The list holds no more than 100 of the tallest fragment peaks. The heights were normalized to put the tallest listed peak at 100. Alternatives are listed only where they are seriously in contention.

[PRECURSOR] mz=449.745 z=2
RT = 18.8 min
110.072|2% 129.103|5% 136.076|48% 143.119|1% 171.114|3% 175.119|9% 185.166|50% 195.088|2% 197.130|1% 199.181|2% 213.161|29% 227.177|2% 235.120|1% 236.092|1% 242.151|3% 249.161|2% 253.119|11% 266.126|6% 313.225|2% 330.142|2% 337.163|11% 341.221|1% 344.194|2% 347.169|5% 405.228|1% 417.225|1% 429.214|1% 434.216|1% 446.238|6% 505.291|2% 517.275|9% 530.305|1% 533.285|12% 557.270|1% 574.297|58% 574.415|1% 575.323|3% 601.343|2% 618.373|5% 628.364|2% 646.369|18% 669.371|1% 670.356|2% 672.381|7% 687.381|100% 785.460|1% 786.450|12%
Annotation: imm. Y 136.076; b(7) 646.369; b(6) 533.285; y(2) 253.119; b(4) 337.163; b(3) 266.126; a(7) 618.373; b(2) 195.088; imm. H 110.072; b(7)-H2O 628.364; a(6) 505.291; b(5) 434.216
Ranking: {"GHAAPVLYA": "99%"}
Molecular formula: C42H63N11O11 | Bonds covered: 6 of 8 | Neutral mass: 897.475 Da | Peptide ends: one end was not made by the enzyme | Order not fixed by the main ion series: G1-H2, Y8-A9

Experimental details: Sample origin: Desulfofundulus sp. TPOSR. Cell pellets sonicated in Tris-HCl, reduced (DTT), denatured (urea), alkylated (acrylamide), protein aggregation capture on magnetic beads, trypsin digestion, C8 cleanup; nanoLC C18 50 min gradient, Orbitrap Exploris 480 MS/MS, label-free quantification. Protease for the digest: trypsin. Mass spectrometer Orbitrap Exploris 480, fragmentation HCD.